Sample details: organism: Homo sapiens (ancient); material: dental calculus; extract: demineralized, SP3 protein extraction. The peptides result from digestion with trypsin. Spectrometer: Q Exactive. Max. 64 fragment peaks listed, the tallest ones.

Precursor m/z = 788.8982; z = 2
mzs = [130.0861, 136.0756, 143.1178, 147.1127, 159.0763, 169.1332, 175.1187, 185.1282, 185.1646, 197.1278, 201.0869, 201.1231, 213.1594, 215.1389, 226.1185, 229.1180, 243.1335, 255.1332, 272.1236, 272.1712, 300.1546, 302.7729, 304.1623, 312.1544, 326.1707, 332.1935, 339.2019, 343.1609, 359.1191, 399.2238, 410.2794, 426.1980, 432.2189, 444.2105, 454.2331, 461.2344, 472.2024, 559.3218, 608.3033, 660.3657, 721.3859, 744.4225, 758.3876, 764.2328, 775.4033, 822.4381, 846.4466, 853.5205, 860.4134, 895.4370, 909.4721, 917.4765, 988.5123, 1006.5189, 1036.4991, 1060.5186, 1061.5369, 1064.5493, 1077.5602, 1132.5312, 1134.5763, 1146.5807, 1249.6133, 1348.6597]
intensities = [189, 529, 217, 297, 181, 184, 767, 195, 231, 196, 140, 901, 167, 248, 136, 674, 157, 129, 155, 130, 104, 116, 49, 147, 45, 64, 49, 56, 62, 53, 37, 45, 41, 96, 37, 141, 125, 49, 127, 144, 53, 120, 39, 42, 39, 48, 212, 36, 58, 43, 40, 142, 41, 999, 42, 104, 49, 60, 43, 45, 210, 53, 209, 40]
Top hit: DLVDGAPSTIFENAK
Match probability: 99%
Elemental formula: C69H109N17O25
Cleavages seen: 12 of 14
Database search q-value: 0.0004
Precursor neutral mass: 1575.782 Da
Order not shown by the fragments: D1-L2, N13-A14
Annotated peaks: 147.11 -> y1+, 332.19 -> y3+, 461.23 -> y4+, 608.30 -> y5+, 721.39 -> y6+, 822.44 -> y7+, 909.47 -> y8+, 1006.52 -> y9+, 1077.56 -> y10+, 1134.58 -> y11+, 1249.61 -> y12+, 1348.66 -> y13+, 229.12 -> b2+, 130.09 -> y1-NH3+, 444.21 -> y4-NH3+, 988.51 -> y9-H2O+, 1060.52 -> y10-NH3+, 201.12 -> a2+, 185.16 -> internal LV-CO, 197.13 -> internal TI-H2O, 213.16 -> internal LV, 215.14 -> internal TI, 226.12 -> internal GAP, 272.12 -> internal VDG, 343.16 -> internal VDGA, 399.22 -> internal PSTI